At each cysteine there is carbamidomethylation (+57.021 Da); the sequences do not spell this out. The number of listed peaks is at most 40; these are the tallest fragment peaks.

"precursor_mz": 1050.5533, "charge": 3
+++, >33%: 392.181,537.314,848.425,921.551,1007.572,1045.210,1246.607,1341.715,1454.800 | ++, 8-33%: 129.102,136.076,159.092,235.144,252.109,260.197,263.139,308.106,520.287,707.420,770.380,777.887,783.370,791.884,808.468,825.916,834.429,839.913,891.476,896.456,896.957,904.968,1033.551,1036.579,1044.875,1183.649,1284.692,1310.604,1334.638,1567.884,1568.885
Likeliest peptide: [Carbamyl]-VYEGERPLTKDNHLLGTFDLTGIPPAPR (more likely than not, 70%) or VYEGERPLTK[Carbamyl]DNHLLGTFDLTGIPPAPR (less likely, 20%)
Protein match: Endoplasmic reticulum chaperone BiP (HSPA5, P11021) | Residues: 465-492
Assigned peaks (first sequence): y5 537.31, y14 1454.80, y13 1341.72, b14^2 848.43, y9 921.55, p-17^3 M+1 1045.21, b14-17^2 839.91, b13^2 791.88, y10 1036.58, y11 1183.65, y8 808.47, y15 M+1 1568.89, y12 1284.69, y5-17 520.29, y15 1567.88, b15^2 904.97, imm. Y 136.08, b13-17^2 783.37, y7 707.42, b15-17^2 M+1 896.96, p-17^3 1044.88, b15-17^2 896.46, internal-NH 252.11

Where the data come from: Taxonomy: Homo sapiens. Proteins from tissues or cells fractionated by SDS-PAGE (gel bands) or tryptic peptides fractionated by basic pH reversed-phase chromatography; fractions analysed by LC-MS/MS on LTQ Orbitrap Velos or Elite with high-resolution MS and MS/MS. Experimental condition: clinical group: histologically normal; time: fetal; material: testis; extract: basic reversed-phase peptide fractionation; method: basic reversed-phase fractionation, LTQ Orbitrap Elite; fraction: 19. Protease for the digest: trypsin. Fragmentation | HCD.